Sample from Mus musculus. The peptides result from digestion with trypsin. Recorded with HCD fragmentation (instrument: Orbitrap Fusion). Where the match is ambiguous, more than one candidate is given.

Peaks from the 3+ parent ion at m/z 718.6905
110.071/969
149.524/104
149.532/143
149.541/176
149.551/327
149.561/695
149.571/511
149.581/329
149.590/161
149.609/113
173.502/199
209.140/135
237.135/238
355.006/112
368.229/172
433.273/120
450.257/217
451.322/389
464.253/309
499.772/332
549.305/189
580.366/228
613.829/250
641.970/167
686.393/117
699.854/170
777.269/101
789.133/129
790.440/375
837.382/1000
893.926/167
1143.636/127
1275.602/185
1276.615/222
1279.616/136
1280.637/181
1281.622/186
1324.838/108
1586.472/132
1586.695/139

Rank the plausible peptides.
(tmtpro)-QQTQHAVEGDC(cam)DIHVL [high]

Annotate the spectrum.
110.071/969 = imm(H)
149.524/104 = ?
149.532/143 = ?
149.541/176 = ?
149.551/327 = ?
149.561/695 = ?
149.571/511 = ?
149.581/329 = ?
149.590/161 = ?
149.609/113 = ?
173.502/199 = ?
209.140/135 = HV-CO internal
237.135/238 = HV internal
355.006/112 = ?
368.229/172 = y3
433.273/120 = b1
450.257/217 = ?
451.322/389 = ?
464.253/309 = b5++
499.772/332 = b6++
549.305/189 = b7++
580.366/228 = ?
613.829/250 = b8++
641.970/167 = ?
686.393/117 = ?
699.854/170 = b10++
777.269/101 = ?
789.133/129 = ?
790.440/375 = b4
837.382/1000 = b12++
893.926/167 = b13++
1143.636/127 = ?
1275.602/185 = ?
1276.615/222 = ?
1279.616/136 = ?
1280.637/181 = ?
1281.622/186 = ?
1324.838/108 = ?
1586.472/132 = ?
1586.695/139 = ?

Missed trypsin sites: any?
Zero missed sites.

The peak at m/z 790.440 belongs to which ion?
At m/z 790.440: b4, corresponding to the first 4 residues (QQTQ), charge 1+.

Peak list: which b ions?
b1, b4, b5, b6, b7, b8, b10, b12 and b13.

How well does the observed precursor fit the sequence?
Calculated m/z: 718.6905; error: 0.0 ppm.